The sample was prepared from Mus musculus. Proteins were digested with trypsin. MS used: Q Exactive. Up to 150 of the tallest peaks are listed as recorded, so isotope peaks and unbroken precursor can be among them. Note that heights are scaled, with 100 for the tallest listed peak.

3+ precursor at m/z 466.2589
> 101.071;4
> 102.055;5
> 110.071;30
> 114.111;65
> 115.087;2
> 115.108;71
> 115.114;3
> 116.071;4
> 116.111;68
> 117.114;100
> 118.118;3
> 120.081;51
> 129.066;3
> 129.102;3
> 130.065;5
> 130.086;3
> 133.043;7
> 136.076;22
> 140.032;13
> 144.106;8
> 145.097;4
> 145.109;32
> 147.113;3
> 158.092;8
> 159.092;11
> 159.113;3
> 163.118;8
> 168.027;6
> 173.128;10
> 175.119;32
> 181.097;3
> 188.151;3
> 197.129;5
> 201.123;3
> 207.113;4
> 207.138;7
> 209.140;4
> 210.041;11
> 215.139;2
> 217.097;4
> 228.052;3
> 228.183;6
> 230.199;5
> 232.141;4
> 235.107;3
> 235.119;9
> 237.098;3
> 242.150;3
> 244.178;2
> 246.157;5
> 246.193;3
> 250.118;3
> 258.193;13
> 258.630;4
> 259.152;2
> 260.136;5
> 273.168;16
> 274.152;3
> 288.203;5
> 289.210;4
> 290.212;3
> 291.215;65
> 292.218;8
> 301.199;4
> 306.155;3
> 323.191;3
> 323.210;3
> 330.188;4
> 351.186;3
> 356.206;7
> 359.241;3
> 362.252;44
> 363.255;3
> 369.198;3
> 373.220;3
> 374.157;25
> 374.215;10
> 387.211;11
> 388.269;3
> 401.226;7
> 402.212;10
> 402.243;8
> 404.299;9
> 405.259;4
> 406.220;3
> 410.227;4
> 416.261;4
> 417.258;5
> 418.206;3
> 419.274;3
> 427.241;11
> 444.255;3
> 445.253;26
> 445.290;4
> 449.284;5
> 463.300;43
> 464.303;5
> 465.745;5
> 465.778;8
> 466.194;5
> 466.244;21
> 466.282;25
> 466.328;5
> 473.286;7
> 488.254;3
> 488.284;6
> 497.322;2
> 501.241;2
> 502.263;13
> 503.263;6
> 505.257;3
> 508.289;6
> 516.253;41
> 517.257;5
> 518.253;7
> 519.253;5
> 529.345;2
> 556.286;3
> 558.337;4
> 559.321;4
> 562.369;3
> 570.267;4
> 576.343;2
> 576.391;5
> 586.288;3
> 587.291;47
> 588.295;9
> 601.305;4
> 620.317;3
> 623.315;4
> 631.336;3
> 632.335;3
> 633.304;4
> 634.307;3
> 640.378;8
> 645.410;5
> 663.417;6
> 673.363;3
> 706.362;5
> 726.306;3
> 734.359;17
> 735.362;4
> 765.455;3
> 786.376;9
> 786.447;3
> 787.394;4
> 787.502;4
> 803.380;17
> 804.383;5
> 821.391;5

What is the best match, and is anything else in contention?
1. [iTRAQ4plex]-QNEAFSLTAK[iTRAQ4plex] [confident]

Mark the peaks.
immonium Q 101.071, immonium E 102.055, reporter 114.111, reporter 115.108, reporter 115.114, reporter 116.111, reporter 117.114, reporter M+1 118.118, immonium F 120.081, tag ion 145.109, b1 273.168, y1 291.215, y1 M+1 292.218, y5-H2O++ 323.210, y2 362.252, y2 M+1 363.255, b2-H2O 369.198, b2 387.211, y3-H2O 445.290, y3 463.300, y3 M+1 464.303, a3 488.254, b3 516.253, b3 M+1 517.257, b4-NH3 570.267, b4 587.291, b4 M+1 588.295, y5-H2O 645.410, y5 663.417, a5 706.362, b5 734.359, b5 M+1 735.362, b6-H2O 803.380, b6-H2O M+1 804.383, b6 821.391

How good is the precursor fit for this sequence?
Taking 466.2607 as the calculated m/z, the error equals -3.8 ppm.

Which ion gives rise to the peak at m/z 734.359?
Peak m/z 734.359 -> b5: the first 5 residues (QNEAF), charge 1+.